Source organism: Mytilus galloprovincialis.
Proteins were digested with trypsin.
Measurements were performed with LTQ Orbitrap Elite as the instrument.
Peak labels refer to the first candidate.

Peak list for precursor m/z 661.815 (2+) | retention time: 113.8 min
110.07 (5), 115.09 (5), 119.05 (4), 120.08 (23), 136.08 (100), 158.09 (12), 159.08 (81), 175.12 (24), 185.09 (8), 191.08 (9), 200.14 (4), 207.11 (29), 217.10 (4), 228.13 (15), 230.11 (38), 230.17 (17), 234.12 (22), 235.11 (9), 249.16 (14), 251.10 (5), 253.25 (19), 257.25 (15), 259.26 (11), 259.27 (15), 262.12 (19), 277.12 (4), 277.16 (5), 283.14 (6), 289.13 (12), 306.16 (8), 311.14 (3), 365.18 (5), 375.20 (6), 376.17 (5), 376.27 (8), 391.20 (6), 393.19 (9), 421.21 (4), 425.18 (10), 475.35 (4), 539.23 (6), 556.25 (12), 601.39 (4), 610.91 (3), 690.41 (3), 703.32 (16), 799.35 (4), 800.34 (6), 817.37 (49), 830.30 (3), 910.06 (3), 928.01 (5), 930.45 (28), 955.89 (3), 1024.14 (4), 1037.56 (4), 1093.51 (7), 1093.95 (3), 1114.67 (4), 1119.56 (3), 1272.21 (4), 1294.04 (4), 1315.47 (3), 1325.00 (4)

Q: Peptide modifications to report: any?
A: No, there is none to report.

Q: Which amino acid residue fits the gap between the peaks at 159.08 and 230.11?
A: A residue mass of 71.04, that of alanine (A), matches the observed gap of 71.03.

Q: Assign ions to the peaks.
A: {"120.08": "imm F", "136.08": "imm Y", "158.09": "y1-NH3", "159.08": "b2", "175.12": "y1", "200.14": "int(IN-CO)", "207.11": "int(AY-CO)", "228.13": "int(IN)", "230.11": "b3", "234.12": "int(NF-CO)", "235.11": "int(AY)", "249.16": "int(YI-CO)", "251.10": "int(YS)", "262.12": "int(NF)", "277.16": "int(YI)", "283.14": "int(FY-CO)", "289.13": "y2-NH3", "306.16": "y2", "311.14": "int(FY)", "375.20": "int(INF)", "376.17": "y3-NH3", "391.20": "int(YIN)", "393.19": "y3", "425.18": "int(NFY)", "539.23": "y4-NH3", "556.25": "y4", "703.32": "y5", "799.35": "y6-H2O", "800.34": "y6-NH3", "817.37": "y6", "1093.51": "y8"}

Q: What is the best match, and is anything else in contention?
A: SAAYINFYSMR (confidence 0.99)